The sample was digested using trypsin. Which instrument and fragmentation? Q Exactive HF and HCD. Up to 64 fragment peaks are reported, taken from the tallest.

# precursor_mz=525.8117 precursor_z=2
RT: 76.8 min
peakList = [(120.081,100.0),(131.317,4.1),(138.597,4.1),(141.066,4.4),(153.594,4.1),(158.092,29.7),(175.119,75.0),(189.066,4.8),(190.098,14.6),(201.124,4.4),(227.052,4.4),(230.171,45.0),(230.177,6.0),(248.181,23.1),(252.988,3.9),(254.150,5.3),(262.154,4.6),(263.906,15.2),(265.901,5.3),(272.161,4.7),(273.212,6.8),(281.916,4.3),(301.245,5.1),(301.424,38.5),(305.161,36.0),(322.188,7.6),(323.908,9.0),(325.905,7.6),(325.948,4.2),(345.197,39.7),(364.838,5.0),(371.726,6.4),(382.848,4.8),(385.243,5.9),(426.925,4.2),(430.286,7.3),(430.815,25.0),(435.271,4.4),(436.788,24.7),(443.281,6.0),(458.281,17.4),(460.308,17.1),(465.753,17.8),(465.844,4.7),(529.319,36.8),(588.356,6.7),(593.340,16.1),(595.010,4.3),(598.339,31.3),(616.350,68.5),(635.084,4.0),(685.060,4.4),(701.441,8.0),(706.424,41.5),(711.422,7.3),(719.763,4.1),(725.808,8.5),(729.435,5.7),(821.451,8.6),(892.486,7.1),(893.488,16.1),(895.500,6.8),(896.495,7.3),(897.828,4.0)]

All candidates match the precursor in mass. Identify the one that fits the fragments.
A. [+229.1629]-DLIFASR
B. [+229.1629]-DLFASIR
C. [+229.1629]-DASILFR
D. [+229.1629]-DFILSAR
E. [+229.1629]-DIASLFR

Which one? E, [+229.1629]-DIASLFR.

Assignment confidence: 99%
Fragment annotation: 175.119 y1, 322.188 y2, 435.271 y3, 593.340 y5, 706.424 y6, 345.197 b1, 458.281 b2, 529.319 b3, 616.350 b4, 729.435 b5, 158.092 y1-NH3, 305.161 y2-NH3, 598.339 b4-H2O, 711.422 b5-H2O, 430.286 a2, 588.356 a4, 701.441 a5, 201.124 internal-SL, 254.150 internal-IAS-H2O, 272.161 internal-IAS, 385.243 internal-IASL, 120.081 immonium F, 230.171 cleaved tag